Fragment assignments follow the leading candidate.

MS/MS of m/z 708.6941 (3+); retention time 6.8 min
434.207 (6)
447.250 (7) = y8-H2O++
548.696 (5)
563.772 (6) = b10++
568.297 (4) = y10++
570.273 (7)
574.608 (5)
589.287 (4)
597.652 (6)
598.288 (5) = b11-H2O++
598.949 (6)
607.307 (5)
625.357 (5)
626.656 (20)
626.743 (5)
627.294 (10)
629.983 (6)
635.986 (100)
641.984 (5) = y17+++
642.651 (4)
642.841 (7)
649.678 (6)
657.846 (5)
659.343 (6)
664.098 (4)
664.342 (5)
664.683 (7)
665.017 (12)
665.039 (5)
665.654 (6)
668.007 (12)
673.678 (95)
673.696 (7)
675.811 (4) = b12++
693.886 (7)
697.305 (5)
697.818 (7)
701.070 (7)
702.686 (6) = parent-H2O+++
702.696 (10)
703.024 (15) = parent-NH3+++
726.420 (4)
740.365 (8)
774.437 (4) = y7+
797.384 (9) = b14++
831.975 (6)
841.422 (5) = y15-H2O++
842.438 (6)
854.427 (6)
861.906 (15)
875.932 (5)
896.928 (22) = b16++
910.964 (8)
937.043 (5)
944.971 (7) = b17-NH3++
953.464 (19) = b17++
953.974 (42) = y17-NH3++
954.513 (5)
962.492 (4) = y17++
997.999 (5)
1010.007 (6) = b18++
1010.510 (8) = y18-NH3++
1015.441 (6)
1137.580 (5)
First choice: SLHSSRSAYHSHKDQALLS
Confidence in the match: probable, 90%
Chemical formula: C90H142N30O30
Share of listed intensity explained: 27%
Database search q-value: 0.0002
From protein: E3 ubiquitin-protein ligase UBR4 (Ubr4, A2AN08)
Taxon: Mus musculus
Precursor neutral mass: 2123.060 Da
Stretches of unproven order: S1-L2, H3-Y9, S11-H12, K13-D14, Q15-A16

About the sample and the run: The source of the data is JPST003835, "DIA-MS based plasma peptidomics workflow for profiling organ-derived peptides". The origin of the sample is Mus musculus. Sample details: material: liver; extract: endogenous peptide extract. No enzymatic digestion preceded the measurement of these peptides. For these measurements the instrument was timsTOF HT.